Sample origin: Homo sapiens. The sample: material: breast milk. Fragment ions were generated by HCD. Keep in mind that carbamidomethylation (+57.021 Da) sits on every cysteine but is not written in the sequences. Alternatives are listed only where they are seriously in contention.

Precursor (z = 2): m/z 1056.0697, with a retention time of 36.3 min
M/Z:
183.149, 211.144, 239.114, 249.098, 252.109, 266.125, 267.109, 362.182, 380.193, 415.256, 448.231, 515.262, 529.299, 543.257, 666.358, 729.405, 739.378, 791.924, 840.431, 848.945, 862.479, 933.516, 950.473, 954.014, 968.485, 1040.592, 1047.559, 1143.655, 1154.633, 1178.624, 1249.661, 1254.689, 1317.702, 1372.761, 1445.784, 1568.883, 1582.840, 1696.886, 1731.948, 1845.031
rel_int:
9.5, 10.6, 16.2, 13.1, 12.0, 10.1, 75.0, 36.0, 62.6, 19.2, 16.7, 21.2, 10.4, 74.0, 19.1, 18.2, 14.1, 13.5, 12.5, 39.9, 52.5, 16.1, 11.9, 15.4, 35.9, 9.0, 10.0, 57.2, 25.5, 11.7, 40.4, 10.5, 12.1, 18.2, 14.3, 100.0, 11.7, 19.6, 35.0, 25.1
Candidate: HQ(deam)IYPVTQPLAPVHNPISV (very high)
Mods: deamidation on Q2; Elemental formula: C98H151N25O27; Calculated monoisotopic mass: 2110.1211 Da; Mass error: +1.8 ppm; Cleavages seen: 12 of 18; Source protein: Beta-casein (CSN2, P05814); Location: 208-226; Protein's organism: Homo sapiens; Observed mass: 2110.125 Da
Assignments: [(415.256, "y4+"), (529.299, "y5+"), (666.358, "y6+"), (862.479, "y8+"), (933.516, "y9+"), (1143.655, "y11+"), (1372.761, "y13+"), (1568.883, "y15+"), (1731.948, "y16+"), (1845.031, "y17+"), (267.109, "b2+"), (380.193, "b3+"), (543.257, "b4+"), (739.378, "b6+"), (840.431, "b7+"), (968.485, "b8+"), (1178.624, "b10+"), (1249.661, "b11+"), (1445.784, "b13+"), (1582.840, "b14+"), (791.924, "b14++"), (1696.886, "b15+"), (848.945, "b15++"), (954.014, "b17++"), (1254.689, "y12-NH3+"), (249.098, "b2-H2O+"), (362.182, "b3-H2O+"), (950.473, "b8-H2O+"), (239.114, "a2+"), (515.262, "a4+"), (1047.559, "precursor-NH3++"), (183.149, "int(PL-CO)"), (211.144, "int(PL)"), (252.109, "int(HN)"), (448.231, "int(PVHN)")]